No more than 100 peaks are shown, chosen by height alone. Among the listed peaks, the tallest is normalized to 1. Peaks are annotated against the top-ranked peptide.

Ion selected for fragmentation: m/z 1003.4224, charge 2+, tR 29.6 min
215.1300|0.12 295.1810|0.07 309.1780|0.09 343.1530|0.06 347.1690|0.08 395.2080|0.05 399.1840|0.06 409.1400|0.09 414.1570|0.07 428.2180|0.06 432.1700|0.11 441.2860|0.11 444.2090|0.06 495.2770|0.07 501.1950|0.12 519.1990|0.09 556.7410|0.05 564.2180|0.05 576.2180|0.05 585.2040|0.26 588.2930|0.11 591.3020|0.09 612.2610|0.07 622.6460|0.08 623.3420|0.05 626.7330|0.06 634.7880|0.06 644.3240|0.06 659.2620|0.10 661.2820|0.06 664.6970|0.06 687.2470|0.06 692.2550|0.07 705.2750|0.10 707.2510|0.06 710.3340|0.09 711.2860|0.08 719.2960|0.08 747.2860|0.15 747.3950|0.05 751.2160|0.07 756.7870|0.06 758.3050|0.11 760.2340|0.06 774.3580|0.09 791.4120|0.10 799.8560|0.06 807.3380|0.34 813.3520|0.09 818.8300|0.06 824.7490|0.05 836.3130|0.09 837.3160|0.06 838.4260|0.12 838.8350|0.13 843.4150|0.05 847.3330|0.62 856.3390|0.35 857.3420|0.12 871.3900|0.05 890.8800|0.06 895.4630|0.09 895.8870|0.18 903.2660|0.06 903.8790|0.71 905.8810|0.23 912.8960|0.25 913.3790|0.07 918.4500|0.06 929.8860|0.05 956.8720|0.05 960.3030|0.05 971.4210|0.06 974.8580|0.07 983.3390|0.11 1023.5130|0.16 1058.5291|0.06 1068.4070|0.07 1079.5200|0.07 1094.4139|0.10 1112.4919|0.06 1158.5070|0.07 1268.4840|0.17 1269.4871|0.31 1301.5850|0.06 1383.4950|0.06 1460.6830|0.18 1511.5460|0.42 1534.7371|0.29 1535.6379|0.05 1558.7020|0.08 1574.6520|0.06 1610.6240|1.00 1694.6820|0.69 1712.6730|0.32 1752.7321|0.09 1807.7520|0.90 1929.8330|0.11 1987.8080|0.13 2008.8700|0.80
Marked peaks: y4 at 495.28, y5 +Q at 623.34, y9 at 1023.51, y11 +MM(+15.99) at 1301.59, y14 +SGE at 1574.65, b5 at 432.17, b6 +S at 519.20, b7 +G at 576.22, b8 +E at 705.28, b9 +M at 836.31, b10 +M(+15.99) at 983.34, b13 +EGV at 1268.48, b14 +D at 1383.50, b15 +Q at 1511.55, b16 +V at 1610.62, b5-H2O at 414.16, b6-H2O at 501.20, b8-H2O at 687.25, b17-NH3 at 1694.68, b18-NH3 at 1807.75, parent-CH4SO 2+ at 971.42, internal-DQVT at 444.21, b9 isotope at 837.32
Possible sequences:
* SASGESGEMM(+15.99)EGVDQVTLY [good, 90%]
* SASGESGEM(+15.99)MEGVDQVTLY [speculative, 10%]
The site of the modification is ambiguous.
Modifications: oxidation on M10 | Precursor mass error: +0.5 ppm | Matched intensity: 32% | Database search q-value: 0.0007 | Measured neutral mass: 2004.830 Da | Termini: one end was not made by the enzyme

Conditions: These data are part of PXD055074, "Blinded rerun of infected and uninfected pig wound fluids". The material is from Sus scrofa domesticus. The digest was prepared with trypsin. Measurements were performed with timsTOF HT as the instrument.